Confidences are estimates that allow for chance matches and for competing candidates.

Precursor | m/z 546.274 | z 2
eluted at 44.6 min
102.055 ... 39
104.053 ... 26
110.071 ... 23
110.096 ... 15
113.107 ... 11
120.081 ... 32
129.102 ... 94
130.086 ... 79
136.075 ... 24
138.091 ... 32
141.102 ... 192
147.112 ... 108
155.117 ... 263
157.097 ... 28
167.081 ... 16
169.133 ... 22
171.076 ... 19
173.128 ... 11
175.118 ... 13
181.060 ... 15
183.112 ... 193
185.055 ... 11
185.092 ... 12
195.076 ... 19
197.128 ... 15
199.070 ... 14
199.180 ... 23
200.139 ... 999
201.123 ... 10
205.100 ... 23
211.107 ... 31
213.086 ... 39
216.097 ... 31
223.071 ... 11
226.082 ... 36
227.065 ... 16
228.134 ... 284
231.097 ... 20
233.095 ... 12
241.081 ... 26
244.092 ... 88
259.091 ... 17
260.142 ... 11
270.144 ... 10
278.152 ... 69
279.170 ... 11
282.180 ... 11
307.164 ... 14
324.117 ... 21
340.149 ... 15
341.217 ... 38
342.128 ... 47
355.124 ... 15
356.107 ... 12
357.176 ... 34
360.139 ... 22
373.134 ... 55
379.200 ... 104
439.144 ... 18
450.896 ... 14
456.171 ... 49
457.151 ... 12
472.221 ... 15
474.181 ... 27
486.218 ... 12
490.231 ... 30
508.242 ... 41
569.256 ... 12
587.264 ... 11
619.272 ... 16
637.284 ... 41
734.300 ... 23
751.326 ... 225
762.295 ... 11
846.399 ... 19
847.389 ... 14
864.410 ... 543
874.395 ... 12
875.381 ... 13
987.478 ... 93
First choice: NIINEETMK (0.99)
Modified residues: none; Formula: C45H78N12O17S; Monoisotopic mass: 1090.5329 Da; Share of listed intensity explained: 71%; Species: Brugia malayi
Labelled peaks: y1 (147.11); y2 (278.15); y3 (379.20); y4 (508.24); y5 (637.28); y6 (751.33); y7 (864.41); b2 (228.13); b3 (341.22); y1-H2O (129.10); y1-NH3 (130.09); y2-H2O (260.14); y4-H2O (490.23); y5-H2O (619.27); y6-NH3 (734.30); y7-H2O (846.40); y7-NH3 (847.39); b2-NH3 (211.11); a2 (200.14); int. TM-CO (205.10); int. ET-H2O (213.09); int. NE-CO (216.10); int. NE-H2O (226.08); int. ET (231.10); int. TM (233.10); int. EE-H2O (241.08); int. NE (244.09); int. EE (259.09); int. EET-H2O (342.13); int. NEE-H2O (355.12); int. INE (357.18); int. EET (360.14); int. NEE (373.13); int. NEET (474.18); int. INEE (486.22); immonium E (102.06); immonium M (104.05)

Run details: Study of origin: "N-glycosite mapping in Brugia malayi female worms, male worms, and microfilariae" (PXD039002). The sample derives from Brugia malayi. Sample details: material: microfilariae; time: microfilariae; treatment: PNGase F deglycosylation in 18O water; extract: total tryptic peptides (no enrichment). Cleavage enzyme: trypsin. Which instrument and fragmentation? Q Exactive and HCD.